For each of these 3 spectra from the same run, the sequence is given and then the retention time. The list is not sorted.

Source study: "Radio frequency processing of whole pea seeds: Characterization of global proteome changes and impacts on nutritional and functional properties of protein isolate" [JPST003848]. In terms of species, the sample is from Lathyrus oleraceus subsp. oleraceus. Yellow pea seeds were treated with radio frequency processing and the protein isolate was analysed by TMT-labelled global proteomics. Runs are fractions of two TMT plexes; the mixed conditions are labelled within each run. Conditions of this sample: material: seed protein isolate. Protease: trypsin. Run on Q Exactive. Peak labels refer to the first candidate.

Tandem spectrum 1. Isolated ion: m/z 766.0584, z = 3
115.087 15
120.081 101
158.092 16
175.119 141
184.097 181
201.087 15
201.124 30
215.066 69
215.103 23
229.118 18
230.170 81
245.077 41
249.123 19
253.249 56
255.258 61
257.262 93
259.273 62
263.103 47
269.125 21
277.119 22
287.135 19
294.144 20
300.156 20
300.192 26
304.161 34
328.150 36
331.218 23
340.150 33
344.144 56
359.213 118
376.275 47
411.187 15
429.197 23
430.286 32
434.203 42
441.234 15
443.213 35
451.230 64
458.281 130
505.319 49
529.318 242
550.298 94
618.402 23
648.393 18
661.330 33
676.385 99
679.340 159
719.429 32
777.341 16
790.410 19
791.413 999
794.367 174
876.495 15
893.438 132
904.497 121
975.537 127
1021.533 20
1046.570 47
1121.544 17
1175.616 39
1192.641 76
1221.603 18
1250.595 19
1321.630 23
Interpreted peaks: b5 791.413 | b3 529.318 | y6 794.367 | y5 679.340 | y1 175.119 | y7 893.438 | b2 458.281 | b7 975.537 | b6 904.497 | b1 359.213 | immonium F 120.081 | b4 676.385 | y4 550.298 | tag ion 230.170 | y3 451.230 | internal-VDE 344.144 | internal-FD 263.103 | b8 1046.570 | y3-NH3 434.203 | internal-DE 245.077 | b9 1175.616 | internal-K(+100.02)VD 443.213 | y2 304.161 | a2 430.286 | internal-DI-CO 201.124 | internal-AEK(+100.02) 429.197 | a1 331.218 | y10 1321.630 | internal-VD 215.103 | internal-FE 277.119 | internal-DIA 300.156 | y2-NH3 287.135 | internal-FE-CO 249.123 | y9 1250.595 | a4 648.393 | internal-DI 229.118 | y8 1121.544 | y6-NH3 777.341 | y1-NH3 158.092 | internal-AE 201.087 | internal-AEK(+100.02)-H2O 411.187
Suggested sequence: (+229.16)-EVAFDIAAEK(+100.02)VDEVFER (0.90)
Elution time: 90.4 minutes

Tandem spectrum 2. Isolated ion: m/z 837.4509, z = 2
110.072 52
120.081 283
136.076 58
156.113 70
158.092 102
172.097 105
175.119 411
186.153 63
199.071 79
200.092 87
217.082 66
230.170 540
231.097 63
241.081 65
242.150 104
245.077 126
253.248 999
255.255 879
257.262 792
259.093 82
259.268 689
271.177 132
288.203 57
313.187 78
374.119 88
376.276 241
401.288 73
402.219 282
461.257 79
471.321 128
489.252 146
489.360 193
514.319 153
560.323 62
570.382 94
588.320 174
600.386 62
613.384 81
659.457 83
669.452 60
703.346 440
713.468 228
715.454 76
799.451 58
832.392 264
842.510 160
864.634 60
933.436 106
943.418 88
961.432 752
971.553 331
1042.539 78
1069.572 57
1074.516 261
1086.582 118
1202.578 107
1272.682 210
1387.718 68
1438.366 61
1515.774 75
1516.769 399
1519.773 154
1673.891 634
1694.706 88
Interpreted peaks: b7 961.432 | precursor 1673.891 | tag ion 230.170 | b5 703.346 | y1 175.119 | y8 971.553 | b2 402.219 | b6 832.392 | b8 1074.516 | y6 713.468 | y11 1272.682 | b4 588.320 | y7 842.510 | b3 489.252 | y2-NH3 271.177 | y9 1086.582 | b9 1202.578 | a7 933.436 | y1-NH3 158.092 | b7-H2O 943.418 | internal-DEE 374.119 | a3 461.257 | internal-IQA 313.187 | y3 401.288 | y12 1387.718 | a4 560.323 | y5 600.386 | y2 288.203
Suggested sequence: (+229.16)-GDSVDEEIQALLR (0.99)
Elution time: 73.8 minutes

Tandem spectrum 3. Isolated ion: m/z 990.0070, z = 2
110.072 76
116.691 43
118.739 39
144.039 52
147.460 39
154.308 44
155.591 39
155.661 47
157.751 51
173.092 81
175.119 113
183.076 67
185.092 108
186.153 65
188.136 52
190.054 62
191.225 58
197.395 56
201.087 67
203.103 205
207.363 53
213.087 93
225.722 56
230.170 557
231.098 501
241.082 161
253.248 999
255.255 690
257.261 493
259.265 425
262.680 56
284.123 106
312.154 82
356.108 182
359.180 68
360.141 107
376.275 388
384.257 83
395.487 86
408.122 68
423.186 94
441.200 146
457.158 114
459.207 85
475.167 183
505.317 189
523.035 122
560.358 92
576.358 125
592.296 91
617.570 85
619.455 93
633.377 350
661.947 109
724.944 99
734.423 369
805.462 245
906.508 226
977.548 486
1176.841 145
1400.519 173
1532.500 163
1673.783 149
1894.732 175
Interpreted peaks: tag ion 230.170 | b2 231.098 | y8 977.548 | y1 376.275 | y5 734.423 | y4 633.377 | y6 805.462 | y7 906.508 | a2 203.103 | y2 505.317 | b4 475.167 | y3 576.358 | b4-H2O 457.158 | b3 360.141 | b2-H2O 213.087 | internal-EDLT 459.207
Suggested sequence: TEEDLTEAIATATGAEK(+229.16) (0.99)
Elution time: 62.8 minutes